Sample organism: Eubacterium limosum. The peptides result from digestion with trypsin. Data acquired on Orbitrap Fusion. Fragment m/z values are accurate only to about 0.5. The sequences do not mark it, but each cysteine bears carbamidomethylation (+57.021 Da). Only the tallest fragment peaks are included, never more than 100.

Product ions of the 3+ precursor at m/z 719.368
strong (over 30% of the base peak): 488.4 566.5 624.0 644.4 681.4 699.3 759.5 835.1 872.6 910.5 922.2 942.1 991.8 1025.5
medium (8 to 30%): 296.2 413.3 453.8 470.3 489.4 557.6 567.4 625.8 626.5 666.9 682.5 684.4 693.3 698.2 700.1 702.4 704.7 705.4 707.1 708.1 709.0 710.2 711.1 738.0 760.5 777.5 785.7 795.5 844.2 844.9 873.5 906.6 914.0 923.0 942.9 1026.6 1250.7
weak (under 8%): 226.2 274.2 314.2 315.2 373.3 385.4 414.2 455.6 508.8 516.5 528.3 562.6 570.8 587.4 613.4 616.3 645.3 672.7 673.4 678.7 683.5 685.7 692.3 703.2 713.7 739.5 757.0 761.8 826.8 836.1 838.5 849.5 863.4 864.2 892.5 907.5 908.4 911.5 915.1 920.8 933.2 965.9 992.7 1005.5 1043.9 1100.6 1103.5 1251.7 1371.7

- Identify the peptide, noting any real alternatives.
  {"ITVVGPDIDDPQFDGVDVVR": "very strong"}

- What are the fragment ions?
  y2 = 274.2, b3-18 = 296.2, b3 = 314.2, y3 = 373.3, b4 = 413.3, b4 13C = 414.2, y8^2+ = 453.8, b5 or y4-18 = 470.3, y4 = 488.4, y4 13C = 489.4, y10^2+ = 566.5, y5 = 587.4, y11^2+ = 624.0, b12^2+ = 625.8, y6 = 644.4, y6 13C = 645.3, y12^2+ = 681.4, b13^2+ = 699.3, y13^2+ = 738.0, b14^2+ = 757.0, y7 = 759.5, y7 13C = 760.5, b8-18 = 777.5, b15^2+ = 785.7, b8 = 795.5, b16^2+ = 835.1, y15^2+ = 844.2, y16^2+ = 872.6, y8 = 906.6, y8 13C = 907.5, b9 = 910.5, b9 13C = 911.5, y17^2+ = 922.2, b18^2+ = 942.1, b19^2+ = 991.8, b10 = 1025.5, b10 13C = 1026.6, b12 = 1250.7, b12 13C = 1251.7

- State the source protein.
  CO-methylating acetyl-CoA synthase (acsB, A0AAC9W319), residues 347 to 366; it is shared, with other genes numbering 1.